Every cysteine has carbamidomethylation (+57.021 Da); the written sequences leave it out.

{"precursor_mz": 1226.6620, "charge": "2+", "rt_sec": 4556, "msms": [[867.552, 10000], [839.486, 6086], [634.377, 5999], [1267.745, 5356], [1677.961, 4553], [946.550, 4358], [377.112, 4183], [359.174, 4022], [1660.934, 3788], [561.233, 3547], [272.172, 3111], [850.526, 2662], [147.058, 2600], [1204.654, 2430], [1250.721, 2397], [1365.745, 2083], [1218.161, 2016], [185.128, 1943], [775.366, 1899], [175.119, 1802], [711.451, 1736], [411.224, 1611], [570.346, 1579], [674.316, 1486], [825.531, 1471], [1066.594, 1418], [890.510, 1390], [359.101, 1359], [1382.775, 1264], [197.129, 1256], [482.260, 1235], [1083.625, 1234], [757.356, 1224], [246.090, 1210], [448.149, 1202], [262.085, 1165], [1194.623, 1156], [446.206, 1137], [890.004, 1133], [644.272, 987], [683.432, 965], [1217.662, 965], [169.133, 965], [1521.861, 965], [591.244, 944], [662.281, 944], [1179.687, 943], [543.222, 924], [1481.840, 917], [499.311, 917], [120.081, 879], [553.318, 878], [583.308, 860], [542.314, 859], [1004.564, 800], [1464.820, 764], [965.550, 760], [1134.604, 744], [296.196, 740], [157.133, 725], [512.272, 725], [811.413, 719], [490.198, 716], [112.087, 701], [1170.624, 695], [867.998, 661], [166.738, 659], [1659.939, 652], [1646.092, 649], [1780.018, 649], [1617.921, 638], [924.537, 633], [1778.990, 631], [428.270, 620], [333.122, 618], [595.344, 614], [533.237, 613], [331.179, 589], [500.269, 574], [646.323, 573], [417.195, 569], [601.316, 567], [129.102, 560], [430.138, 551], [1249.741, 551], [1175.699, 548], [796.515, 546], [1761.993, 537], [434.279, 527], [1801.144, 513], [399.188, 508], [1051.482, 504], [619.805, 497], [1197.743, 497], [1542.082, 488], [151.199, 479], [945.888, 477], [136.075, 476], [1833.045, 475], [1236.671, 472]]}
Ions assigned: y1 at 175.119, y2 at 272.172, y3 at 428.270, y4 at 499.311, y5 at 570.346, y6 at 683.432, y7 at 796.515, y8 at 867.552, y10 at 1083.625, y12 at 1267.745, y12²⁺ at 634.377, y13 at 1382.775, y14 at 1481.840, y16 at 1677.961, y16²⁺ at 839.486, y17²⁺ at 890.004, y18²⁺ at 946.550, b3 at 359.174, b4 at 446.206, b5 at 561.233, b6 at 674.316, b7 at 775.366, y5-NH3 at 553.318, y8-NH3 at 850.526, y9-NH3 at 965.550, y10-NH3 at 1066.594, y11-NH3 at 1179.687, y12-H2O at 1249.741, y12-NH3 at 1250.721, y13-NH3 at 1365.745, y14-NH3 at 1464.820, y16-H2O at 1659.939, y16-NH3 at 1660.934, y17-NH3 at 1761.993, b5-H2O at 543.222, b7-H2O at 757.356, a1 at 129.102, a3 at 331.179, a5 at 533.237, a6 at 646.323, p-H2O²⁺ at 1217.662, internal AI-CO at 157.133, internal PV-CO at 169.133, internal AI at 185.128, internal PV at 197.129, internal PVV at 296.196, internal PVVD at 411.224, internal SDLT at 417.195, internal PVVDA at 482.260, internal PVVDAI at 595.344, imm(R-NH3) at 112.087, y17²⁺ 13C at 890.510, p-H2O²⁺ 13C at 1218.161
Leading candidate: [+43.0058]-LAMSDLTPVVDAITDALLAARPR
Probability correct: 99%
Mods: carbamylation on the N-terminus | Theoretical neutral mass: 2451.3155 Da | Protein: 11-beta-hydroxysteroid dehydrogenase type 2 (HSD11B2, P80365) | Location: 313-335 | Order not fixed by the main ion series: L1-M3, P8-V9, A12-I13, T14-D15

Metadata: The biological material was derived from Homo sapiens. Experimental condition: clinical group: histologically normal; time: fetal; material: placenta; extract: SDS-PAGE gel protein fractionation; method: gel fractionation, LTQ Orbitrap Velos; fraction: 13. Proteolytic enzyme: trypsin. Precursors were fragmented using HCD.